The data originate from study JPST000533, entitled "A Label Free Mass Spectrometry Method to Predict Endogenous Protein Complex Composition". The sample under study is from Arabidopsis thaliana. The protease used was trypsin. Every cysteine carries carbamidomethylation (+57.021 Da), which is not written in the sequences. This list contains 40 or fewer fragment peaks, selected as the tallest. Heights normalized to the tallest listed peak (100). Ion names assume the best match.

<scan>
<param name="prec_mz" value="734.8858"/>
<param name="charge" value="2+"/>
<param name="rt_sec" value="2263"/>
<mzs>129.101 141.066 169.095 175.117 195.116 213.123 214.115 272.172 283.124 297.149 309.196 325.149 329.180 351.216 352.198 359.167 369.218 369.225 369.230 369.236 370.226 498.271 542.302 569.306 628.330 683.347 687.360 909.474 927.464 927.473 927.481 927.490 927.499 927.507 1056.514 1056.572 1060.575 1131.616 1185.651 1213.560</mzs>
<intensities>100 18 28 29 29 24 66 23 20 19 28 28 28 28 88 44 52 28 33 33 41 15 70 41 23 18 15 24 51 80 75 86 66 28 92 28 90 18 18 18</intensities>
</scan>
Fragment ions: 175.117 y1+, 214.115 b2+, 272.172 y2+, 351.216 y3-H2O+, 352.198 y3-NH3+, 369.225 y3+, 498.271 y4+, 542.302 b5+, 569.306 y5+, 628.330 y11++, 683.347 y6+, 909.474 y8-H2O+, 927.464 y8+, 1056.514 y9+
Potential peptides:
  VNAKEPFNAEPPR (99%)
Modifications: none
Elemental formula: C65H101N19O20
Theoretical neutral mass: 1467.7470 Da
Share of listed intensity explained: 36%
Cleavages seen: 9 of 12
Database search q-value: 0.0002
From protein: Sulfite oxidase (SOX, Q9S850)
Observed mass: 1467.757 Da
Residues the ladder does not order: V1-N2, A3-K4, P6-F7